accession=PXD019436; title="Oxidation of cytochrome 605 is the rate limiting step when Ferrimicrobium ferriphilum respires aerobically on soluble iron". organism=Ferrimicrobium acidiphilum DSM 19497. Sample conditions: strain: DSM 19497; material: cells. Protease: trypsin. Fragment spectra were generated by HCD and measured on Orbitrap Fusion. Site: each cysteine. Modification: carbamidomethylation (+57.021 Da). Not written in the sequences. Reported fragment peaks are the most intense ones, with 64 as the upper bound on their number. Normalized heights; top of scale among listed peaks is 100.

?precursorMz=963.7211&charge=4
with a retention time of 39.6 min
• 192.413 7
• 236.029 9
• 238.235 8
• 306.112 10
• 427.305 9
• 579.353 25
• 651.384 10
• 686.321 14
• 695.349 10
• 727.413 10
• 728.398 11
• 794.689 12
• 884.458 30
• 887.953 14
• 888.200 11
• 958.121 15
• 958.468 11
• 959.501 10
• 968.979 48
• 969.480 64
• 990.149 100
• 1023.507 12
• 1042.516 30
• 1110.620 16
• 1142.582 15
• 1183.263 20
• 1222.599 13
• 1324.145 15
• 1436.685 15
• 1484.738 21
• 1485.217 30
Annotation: 306.112 b3 | 579.353 PPSVVV internal | 686.321 b7 | 695.349 y18³⁺ | 727.413 y7 | 884.458 b9 | 968.979 y17²⁺ | 969.480 y17²⁺ 13C | 990.149 y26³⁺ | 1042.516 y18²⁺ | 1142.582 y20²⁺ | 1222.599 y21²⁺ | 1484.738 y26²⁺
Suggested sequence: SM(+15.99)APPSVVVPPQTTCSLFPNYFHNSVHNPGDIGIR
ID confidence: 60%
Observed mass: 3850.855 Da